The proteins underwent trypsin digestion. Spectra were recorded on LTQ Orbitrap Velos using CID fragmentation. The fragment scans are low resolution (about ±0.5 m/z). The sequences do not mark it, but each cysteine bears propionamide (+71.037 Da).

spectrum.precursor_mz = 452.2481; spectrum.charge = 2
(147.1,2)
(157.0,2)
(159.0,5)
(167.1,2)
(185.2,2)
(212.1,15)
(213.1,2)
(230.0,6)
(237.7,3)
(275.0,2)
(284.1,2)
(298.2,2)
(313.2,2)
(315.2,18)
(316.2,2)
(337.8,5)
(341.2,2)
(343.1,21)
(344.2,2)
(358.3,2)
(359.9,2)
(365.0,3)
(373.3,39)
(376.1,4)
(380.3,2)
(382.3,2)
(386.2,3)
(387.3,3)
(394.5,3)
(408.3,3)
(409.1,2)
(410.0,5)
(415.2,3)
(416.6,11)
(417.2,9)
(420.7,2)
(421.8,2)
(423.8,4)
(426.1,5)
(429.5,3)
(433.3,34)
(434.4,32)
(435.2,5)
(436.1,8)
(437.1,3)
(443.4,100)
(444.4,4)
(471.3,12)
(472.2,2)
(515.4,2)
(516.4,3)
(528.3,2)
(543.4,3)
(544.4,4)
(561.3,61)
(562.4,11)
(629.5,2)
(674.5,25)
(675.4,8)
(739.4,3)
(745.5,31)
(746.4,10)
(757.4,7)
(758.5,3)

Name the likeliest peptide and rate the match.
ASAIQGTQK - almost certain, 99%

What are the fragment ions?
147.1 → y(1)
212.1 → b(3)-H2O
315.2 → a(4)
343.1 → b(4)
373.3 → y(7)(2+)
415.2 → y(4)-H2O
416.6 → y(8)(2+)
433.3 → y(4)
443.4 → precursor-H2O(2+)
471.3 → b(5)
472.2 → b(5) isotope
528.3 → b(6)
544.4 → y(5)-NH3
561.3 → y(5)
562.4 → y(5) isotope
674.5 → y(6)
675.4 → y(6) isotope
739.4 → b(8)-H2O
745.5 → y(7)
746.4 → y(7) isotope
757.4 → b(8)
758.5 → b(8) isotope

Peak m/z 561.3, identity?
The annotation at m/z 561.3 is y(5), which stands for the last 5 residues (QGTQK), charge 1+.

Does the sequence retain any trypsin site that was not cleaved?
No site was missed.